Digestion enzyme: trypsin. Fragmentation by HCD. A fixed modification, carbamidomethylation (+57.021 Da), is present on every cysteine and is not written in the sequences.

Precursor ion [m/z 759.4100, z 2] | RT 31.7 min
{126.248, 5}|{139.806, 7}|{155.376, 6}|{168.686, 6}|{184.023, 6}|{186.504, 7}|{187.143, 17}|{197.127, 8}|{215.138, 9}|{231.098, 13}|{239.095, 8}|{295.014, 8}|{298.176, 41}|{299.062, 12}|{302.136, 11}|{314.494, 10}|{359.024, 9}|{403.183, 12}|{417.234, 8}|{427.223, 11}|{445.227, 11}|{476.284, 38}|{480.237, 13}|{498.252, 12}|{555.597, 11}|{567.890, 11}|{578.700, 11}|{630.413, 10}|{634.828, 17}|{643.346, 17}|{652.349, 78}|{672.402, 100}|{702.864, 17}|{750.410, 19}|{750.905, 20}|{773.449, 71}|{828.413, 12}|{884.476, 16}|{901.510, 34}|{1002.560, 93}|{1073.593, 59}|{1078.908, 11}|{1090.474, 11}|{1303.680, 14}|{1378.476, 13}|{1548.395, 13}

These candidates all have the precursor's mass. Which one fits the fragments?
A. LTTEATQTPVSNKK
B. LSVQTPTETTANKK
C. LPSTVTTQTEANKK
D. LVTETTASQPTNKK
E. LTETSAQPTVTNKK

Pick A, LTTEATQTPVSNKK. Match counts for b and y ions: 11 for A, 1 for B, 2 for C, 1 for D and 7 for E.

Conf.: secure, 99%
Matched peaks: [(187.14, "a2"), (197.13, "b2-H2O"), (215.14, "b2"), (231.10, "int TE"), (298.18, "b3-H2O"), (302.14, "int TEA"), (403.18, "int TTEA"), (417.23, "a4"), (427.22, "b4-H2O"), (445.23, "b4"), (476.28, "y4"), (498.25, "b5-H2O"), (643.35, "y12-H2O²⁺"), (652.35, "y12²⁺"), (672.40, "y6"), (702.86, "y13²⁺"), (750.41, "parent-H2O²⁺"), (750.91, "parent-NH3²⁺"), (773.45, "y7"), (828.41, "b8-H2O"), (884.48, "y8-NH3"), (901.51, "y8"), (1002.56, "y9"), (1073.59, "y10"), (1303.68, "y12")]